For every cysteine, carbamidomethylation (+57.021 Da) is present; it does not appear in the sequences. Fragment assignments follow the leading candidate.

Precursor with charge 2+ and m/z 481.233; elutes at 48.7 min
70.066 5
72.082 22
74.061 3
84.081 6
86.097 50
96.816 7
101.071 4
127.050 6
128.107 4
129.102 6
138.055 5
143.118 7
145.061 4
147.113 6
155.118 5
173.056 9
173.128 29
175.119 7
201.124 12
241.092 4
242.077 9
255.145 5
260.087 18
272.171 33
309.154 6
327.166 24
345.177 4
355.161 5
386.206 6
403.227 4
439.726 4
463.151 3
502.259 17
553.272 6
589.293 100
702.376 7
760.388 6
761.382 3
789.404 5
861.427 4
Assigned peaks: y1 (175.119), y2 (272.171), y4 (502.259), y5 (589.293), y6 (702.376), y7 (789.404), b2 (173.056), b3 (260.087), y2-NH3 (255.145), y7-H2O(2+) (386.206), b3-H2O (242.077), b4-H2O (355.161), a2 (145.061), internal-SI-CO (173.128), internal-SI (201.124), imm. P (70.066), imm. T (74.061), imm. L/I (86.097)
Leading candidate: GDSISTEPR, almost certain
Elemental formula: C38H64N12O17
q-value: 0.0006
Order taken from the database: G1-D2, T6-E7

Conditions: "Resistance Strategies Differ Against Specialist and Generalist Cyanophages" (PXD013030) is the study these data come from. Recorded for this sample: organism: Synechococcus; treatment: uninfected. Digested with trypsin. These are HCD spectra acquired on Q Exactive.